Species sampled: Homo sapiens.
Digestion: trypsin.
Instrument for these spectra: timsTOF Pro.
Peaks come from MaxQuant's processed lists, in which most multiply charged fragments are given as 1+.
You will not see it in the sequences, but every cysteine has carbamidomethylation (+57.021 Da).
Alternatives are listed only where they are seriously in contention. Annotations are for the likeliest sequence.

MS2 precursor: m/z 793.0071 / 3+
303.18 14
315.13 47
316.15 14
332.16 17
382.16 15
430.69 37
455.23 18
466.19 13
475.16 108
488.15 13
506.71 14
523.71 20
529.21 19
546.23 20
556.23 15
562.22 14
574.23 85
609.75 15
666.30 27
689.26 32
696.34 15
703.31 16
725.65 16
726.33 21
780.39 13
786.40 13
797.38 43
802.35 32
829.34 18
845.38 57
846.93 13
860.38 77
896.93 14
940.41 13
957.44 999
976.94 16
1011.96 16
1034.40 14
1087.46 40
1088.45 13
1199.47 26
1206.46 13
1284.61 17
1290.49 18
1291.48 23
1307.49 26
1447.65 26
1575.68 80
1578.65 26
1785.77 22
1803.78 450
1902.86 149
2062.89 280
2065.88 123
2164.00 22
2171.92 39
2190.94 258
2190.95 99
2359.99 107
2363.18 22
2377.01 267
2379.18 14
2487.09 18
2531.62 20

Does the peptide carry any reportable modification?
No, none.

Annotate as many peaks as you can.
y2 (303.18); b3 (315.13); y5(2+) (382.16); y6(2+) (430.69); b4 (475.16); a5 (546.23); b5-H2O (556.23); b5 (574.23); y10(2+) (666.30); b6 (689.26); b7 (802.35); y6 (860.38); y7-NH3 (940.41); y7 (957.44); y17-NH3(2+) (1087.46); b10 (1206.46); b11-NH3 (1290.49); b11-NH3 13C (1291.48); b11 (1307.49); y12 (1575.68); y14-H2O (1785.77); y14 (1803.78); y15 (1902.86); y16 (2062.89); y17 (2190.94); prec (2377.01)

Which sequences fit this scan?
GEQCVDIDECTIPPYCHQR 99%

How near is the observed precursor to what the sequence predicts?
By calculation the m/z is 793.0050, which means an error of +2.6 ppm.

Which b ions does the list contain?
b3, b4, b5, b6, b7, b10 and b11.